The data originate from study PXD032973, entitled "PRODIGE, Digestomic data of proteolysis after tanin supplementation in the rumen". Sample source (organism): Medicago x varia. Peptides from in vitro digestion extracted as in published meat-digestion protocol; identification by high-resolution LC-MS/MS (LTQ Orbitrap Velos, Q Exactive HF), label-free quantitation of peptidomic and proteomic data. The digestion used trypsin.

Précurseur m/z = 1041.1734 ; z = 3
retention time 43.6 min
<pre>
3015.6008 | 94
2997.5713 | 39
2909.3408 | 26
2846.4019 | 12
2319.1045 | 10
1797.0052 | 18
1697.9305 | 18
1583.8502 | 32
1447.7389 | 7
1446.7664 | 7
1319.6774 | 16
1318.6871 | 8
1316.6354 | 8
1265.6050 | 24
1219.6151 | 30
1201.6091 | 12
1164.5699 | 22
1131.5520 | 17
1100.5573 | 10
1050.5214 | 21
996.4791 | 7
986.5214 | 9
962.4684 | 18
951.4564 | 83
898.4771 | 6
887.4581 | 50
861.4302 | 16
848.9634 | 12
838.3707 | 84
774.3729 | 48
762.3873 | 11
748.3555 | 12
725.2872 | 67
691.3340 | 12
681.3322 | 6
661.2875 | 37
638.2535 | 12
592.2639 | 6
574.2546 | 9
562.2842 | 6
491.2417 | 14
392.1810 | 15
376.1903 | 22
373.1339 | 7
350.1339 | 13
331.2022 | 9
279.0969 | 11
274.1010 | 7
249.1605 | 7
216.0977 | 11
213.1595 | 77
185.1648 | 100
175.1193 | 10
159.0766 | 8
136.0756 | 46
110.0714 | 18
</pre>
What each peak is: immonium H = 110.07, immonium Y = 136.08, y1 = 175.12, a2 = 185.16, b2 = 213.16, internal SQ = 216.10, internal YD = 279.10, internal YDA = 350.13, internal DAE[+57.0215] = 373.13, y3 = 376.19, internal LYD = 392.18, b4 = 491.24, b5 = 562.28, y5-CH4SO = 574.25, y5 = 638.25, y6-CH4SO = 661.29, y6 = 725.29, b6 = 748.36, b13-H2O 2+ = 762.39, y7-CH4SO = 774.37, y7 = 838.37, b7 = 861.43, y8-CH4SO = 887.46, y8 = 951.46, y9-CH4SO = 986.52, y9 = 1050.52, y10 = 1164.57, y11-CH4SO = 1201.61, y11 = 1265.61, y12-CH4SO = 1316.64, y25 = 2909.34
Rank 1: VLYDAE[+57.0215]ISQIHQSVTDTNVILSM[+15.9949]DNSR, 70%
Precursor neutral mass: 3120.498 Da